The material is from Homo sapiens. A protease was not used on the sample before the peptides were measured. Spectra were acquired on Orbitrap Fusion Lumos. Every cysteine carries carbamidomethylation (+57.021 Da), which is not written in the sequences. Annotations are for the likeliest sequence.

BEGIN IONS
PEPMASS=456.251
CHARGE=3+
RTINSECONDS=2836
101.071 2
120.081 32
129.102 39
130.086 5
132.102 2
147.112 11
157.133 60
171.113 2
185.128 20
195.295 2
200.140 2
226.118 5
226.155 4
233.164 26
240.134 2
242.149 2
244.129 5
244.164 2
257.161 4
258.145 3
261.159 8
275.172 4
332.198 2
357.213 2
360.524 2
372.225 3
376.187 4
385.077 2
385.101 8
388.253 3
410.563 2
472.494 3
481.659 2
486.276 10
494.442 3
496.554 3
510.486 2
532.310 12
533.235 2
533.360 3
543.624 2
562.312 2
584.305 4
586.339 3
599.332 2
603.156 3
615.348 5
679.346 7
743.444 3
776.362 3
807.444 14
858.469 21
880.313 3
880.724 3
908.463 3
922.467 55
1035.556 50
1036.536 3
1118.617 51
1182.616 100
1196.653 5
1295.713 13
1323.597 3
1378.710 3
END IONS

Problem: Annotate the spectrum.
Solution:
  147.112 y1 +K
  275.172 y2 +Q
  388.253 y3 +L
  532.310 y5 +GS
  679.346 y6 +M(ox)
  807.444 y7 +K
  922.467 y8 +D
  1035.556 y9 +L
  1182.616 y10 +F
  1295.713 y11 +L
  185.128 b2 +AL
  332.198 b3 +F
  129.102 y1-18
  130.086 y1-17
  257.161 y2-18
  258.145 y2-17
  615.348 y6-64
  743.444 y7-64
  858.469 y8-64
  1118.617 y10-64
  157.133 a2
  233.164 LF-28 internal
  242.149 LQ internal
  244.129 DK internal
  261.159 LF internal
  357.213 LDK internal
  376.187 FLD internal
  101.071 imm. Q
  120.081 imm. F

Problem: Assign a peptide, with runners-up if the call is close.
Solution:
1) ALFLDKM(ox)GSLQK | 0.99

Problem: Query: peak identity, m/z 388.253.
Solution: Ion y3 is the peak at m/z 388.253: the last 3 residues (LQK), charge 1+.

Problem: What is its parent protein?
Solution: Erythroid differentiation-related factor 1 (EDRF1, Q3B7T1), residues 655 to 666.